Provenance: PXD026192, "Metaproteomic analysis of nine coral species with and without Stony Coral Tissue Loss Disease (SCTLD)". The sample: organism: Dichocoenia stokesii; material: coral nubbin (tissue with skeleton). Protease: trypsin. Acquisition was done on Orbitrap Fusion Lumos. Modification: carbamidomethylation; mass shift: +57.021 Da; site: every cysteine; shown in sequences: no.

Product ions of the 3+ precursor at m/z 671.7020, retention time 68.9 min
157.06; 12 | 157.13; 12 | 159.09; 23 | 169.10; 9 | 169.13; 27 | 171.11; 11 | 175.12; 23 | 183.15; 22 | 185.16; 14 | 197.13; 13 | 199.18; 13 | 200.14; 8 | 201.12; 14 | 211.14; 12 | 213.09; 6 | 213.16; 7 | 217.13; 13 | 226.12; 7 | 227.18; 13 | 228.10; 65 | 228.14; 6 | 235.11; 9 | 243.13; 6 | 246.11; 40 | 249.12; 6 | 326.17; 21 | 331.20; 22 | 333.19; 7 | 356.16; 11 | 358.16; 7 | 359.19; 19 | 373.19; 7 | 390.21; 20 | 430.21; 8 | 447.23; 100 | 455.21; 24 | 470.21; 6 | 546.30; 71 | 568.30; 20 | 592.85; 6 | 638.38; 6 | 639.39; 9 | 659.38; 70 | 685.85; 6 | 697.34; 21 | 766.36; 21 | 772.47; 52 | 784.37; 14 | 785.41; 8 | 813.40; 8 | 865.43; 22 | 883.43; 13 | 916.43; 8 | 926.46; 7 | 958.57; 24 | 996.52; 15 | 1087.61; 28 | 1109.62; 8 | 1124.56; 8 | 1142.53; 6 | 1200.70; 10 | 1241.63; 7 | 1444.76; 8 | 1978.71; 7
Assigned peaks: 447.23 (y5), 546.30 (y6), 659.38 (y7), 228.10 (b3-18), 772.47 (y8), 246.11 (b3), 1087.61 (y11), 958.57 (y10), 455.21 (int. PLDE), 175.12 (y1), 331.20 (a4), 183.15 (int. IP-28), 697.34 (int. PLDEIE), 326.17 (int. PLD), 568.30 (int. PLDEI), 390.21 (y4), 359.19 (b4), 185.16 (int. VI-28), 199.18 (int. IL-28), 227.18 (int. IL), 211.14 (int. IP), 157.06 (b2-18), 1200.70 (y12), 430.21 (y5-17), 1444.76 (y14), 813.40 (b8), 785.41 (a8), 1241.63 (b12), 213.16 (int. VI), 333.19 (y3), 373.19 (y4-17), 243.13 (int. EI)
Shortlist:
* SSAIPLDEIESVILVGGGTR, probability 0.99
Modifications: none; Molecular formula: C87H149N23O31; Backbone bonds with an ion: 13 of 19; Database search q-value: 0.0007